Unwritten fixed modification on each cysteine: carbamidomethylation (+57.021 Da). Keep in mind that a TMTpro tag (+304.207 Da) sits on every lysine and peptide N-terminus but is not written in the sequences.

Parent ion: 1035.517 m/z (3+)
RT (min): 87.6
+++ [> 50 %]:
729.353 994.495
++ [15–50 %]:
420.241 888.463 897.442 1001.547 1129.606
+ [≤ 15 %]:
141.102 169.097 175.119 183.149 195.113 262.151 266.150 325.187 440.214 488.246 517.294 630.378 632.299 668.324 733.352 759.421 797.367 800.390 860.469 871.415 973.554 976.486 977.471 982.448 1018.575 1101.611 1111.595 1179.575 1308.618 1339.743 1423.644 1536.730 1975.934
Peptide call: DPLEEIQPLNDLDEGQPPAPGSPESR (confidence 99%)
Elemental formula: C127[13C]7H211N33[15N]2O49 | Calculated mass: 3103.5270 Da | Matched intensity: 95% | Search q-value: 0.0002 | From protein: non-specific serine/threonine protein kinase (Mast3, A0A8I6A5R8) | Position in protein: 358-383 | Organism: Rattus norvegicus | Neutral mass: 3103.529 Da | Residues the ladder does not order: P8-L9, N10-D11, G15-Q16, G21-S22, P23-E24
Fragment assignments: int PA-CO at 141.102; int PA at 169.097; y1 at 175.119; int PP at 195.113; y2 at 262.151; int PPA at 266.150; int PLN at 325.187; b1 at 420.241; int PLND at 440.214; y4 at 488.246; b2 at 517.294; b3 at 630.378; y6 at 632.299; int PLNDLD at 668.324; y7 at 729.353; b4 at 759.421; y8 at 800.390; a5 at 860.469; b5 at 888.463; y9 at 897.442; a6 at 973.554; y10-H2O at 976.486; y10-NH3 at 977.471; y10 at 994.495; b6 at 1001.547; a7 at 1101.611; b7-H2O at 1111.595; b7 at 1129.606; y12 at 1179.575; y13 at 1308.618; b9 at 1339.743; y14 at 1423.644; y15 at 1536.730; y19 at 1975.934

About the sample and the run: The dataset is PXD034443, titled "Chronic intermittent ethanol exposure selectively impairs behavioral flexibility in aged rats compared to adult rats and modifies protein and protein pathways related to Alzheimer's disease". Sample source (organism): Rattus norvegicus. Sample details: material: hippocampus; time: aged (70 weeks old at start); tmt mix: ethanol gavage and water gavage rats; fraction: 4. The digest was prepared with trypsin. The data come from Q Exactive HF.